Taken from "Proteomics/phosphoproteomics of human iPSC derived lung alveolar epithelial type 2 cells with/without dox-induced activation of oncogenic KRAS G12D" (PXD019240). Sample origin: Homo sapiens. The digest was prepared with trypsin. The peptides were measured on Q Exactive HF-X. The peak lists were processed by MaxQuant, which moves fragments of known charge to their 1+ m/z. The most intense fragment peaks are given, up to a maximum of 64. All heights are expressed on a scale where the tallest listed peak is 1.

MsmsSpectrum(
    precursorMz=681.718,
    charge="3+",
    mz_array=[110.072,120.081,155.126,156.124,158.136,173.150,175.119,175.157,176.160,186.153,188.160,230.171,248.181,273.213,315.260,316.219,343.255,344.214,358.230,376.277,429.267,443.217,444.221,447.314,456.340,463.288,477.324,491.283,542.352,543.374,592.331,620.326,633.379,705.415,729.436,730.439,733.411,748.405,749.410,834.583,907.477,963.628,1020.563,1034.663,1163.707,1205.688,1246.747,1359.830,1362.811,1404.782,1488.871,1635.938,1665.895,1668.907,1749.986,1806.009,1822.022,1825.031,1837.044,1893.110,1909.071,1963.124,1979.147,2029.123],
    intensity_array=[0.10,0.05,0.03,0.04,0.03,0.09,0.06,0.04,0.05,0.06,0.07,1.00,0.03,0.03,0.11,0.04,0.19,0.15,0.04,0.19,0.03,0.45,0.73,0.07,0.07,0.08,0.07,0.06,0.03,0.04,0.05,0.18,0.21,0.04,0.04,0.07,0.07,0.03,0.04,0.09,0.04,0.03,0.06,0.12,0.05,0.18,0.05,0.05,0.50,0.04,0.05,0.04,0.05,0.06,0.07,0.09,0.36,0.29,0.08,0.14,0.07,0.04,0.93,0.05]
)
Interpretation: [TMT6plex]-NFELM[Oxidation]EAEK[TMT6plex]TK[TMT6plex] 90%
PTMs: a TMT 6/10/11-plex tag on the N-terminus, oxidation on M5, a TMT 6/10/11-plex tag on K9 and a TMT 6/10/11-plex tag on K11; Calculated mass: 2042.1327 Da; Matched intensity: 30%; Organism: Homo sapiens
Ions assigned: {"Imm-F": 120.081, "cleaved tag": 230.171, "a1": 316.219, "b1": 344.214, "y1": 376.277, "a2": 463.288, "y2": 477.324, "b2": 491.283, "a3": 592.331, "b3": 620.326, "a4": 705.415, "b4": 733.411, "y3": 834.583, "y4": 963.628, "y5": 1034.663, "y6": 1163.707, "y7-CH4SO": 1246.747, "y8-CH4SO": 1359.830, "y9-CH4SO": 1488.871, "y10-CH4SO": 1635.938}